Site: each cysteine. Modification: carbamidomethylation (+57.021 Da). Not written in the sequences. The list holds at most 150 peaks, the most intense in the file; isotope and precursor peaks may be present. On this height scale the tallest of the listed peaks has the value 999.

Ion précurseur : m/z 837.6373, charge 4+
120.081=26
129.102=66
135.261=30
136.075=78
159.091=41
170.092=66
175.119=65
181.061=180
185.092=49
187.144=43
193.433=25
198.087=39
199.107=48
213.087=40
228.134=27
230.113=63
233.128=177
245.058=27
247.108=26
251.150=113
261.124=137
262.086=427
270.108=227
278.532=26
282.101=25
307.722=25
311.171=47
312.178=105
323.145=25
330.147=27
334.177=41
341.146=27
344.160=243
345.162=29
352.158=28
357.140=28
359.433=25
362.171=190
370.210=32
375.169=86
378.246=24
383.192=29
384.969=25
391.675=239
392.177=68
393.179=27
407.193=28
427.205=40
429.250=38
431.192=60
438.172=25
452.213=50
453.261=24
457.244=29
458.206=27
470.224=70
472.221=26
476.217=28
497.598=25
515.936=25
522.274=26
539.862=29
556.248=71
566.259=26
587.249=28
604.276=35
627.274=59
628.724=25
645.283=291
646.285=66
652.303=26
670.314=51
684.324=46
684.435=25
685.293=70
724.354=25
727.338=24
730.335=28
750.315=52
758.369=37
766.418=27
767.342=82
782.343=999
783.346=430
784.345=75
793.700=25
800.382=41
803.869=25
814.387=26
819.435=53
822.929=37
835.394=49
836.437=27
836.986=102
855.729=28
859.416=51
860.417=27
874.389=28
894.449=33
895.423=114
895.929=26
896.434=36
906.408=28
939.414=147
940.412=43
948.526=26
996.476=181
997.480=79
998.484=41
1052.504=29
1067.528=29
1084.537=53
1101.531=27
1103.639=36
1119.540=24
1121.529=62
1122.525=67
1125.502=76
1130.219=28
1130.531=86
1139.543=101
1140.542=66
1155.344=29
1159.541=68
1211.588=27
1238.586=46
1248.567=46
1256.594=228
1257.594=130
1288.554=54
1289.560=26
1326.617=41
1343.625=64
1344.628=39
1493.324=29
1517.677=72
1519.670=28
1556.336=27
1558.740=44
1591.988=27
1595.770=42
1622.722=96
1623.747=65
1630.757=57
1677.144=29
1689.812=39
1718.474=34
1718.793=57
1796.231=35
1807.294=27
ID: NM[Oxidation]ITQYWPDRETAPGDISPYTIPEEDRH
ID confidence: confident
Elemental formula: C146H215N39O50S; Monoisotopic mass: 3346.5201 Da; Explained intensity: 56%; Bonds covered: 16 of 27; From protein: Importin-7 (IPO7, O95373); Precursor neutral mass: 3346.520 Da; Residues whose order the peaks leave open: N1-M2, W7-A13, P14-I17, R27-H28
Interpreted peaks:
ion	m/z
immonium Y	136.08
immonium W	159.09
internal-SP	185.09
b2-CH4SO	198.09
internal-PD	213.09
internal-TQ	230.11
internal-PY-CO	233.13
b2-NH3	245.06
internal-PY	261.12
b2	262.09
internal-PGD	270.11
b3-CH4SO	311.17
y2	312.18
internal-APGD	341.15
internal-PYT-H2O	344.16
internal-PYT-H2O isotope	345.16
internal-PYT	362.17
b3	375.17
internal-PGDI	383.19
y6^2	391.68
y6^2 isotope	392.18
internal-TQY	393.18
y3	427.21
b4-H2O	458.21
internal-PGDIS	470.22
b4	476.22
y4	556.25
b5-NH3	587.25
b5	604.28
internal-PEEDR	627.27
b10-H2O^2	652.30
internal-PDRETA	670.31
y5	685.29
b6-NH3	750.32
b6	767.34
y6	782.34
y6 isotope	783.35
y6 2nd isotope	784.35
y7	895.42
y7 isotope	896.43
y8	996.48
y8 isotope	997.48
y8 2nd isotope	998.48
y9	1159.54
y10-H2O	1238.59
y10	1256.59
b10-CH4SO	1257.59
y11	1343.63
y11 isotope	1344.63
b13	1622.72

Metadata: Source organism: Homo sapiens. Recorded for this sample: clinical group: histologically normal; time: fetal; material: ovary; extract: basic reversed-phase peptide fractionation; method: basic reversed-phase fractionation, LTQ Orbitrap Elite; fraction: 24. Spectra were acquired by HCD fragmentation.